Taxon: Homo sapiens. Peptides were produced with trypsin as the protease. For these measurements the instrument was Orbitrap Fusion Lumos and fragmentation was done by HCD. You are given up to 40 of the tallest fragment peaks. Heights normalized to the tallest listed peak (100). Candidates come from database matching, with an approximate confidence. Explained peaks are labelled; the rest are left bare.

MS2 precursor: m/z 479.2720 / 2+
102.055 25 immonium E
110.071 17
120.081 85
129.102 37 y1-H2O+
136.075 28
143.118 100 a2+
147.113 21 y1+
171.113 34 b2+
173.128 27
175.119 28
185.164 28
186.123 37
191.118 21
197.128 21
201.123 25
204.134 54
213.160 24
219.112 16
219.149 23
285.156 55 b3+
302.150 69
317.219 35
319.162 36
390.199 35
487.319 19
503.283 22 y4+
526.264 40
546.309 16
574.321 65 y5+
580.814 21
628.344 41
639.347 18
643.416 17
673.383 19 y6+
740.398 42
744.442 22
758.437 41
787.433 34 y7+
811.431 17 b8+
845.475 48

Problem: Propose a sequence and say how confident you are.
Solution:
#1 GLNVAEVQK, confident

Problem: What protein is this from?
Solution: Slit homolog 1 protein (SLIT1, O75093), residues 250 to 258.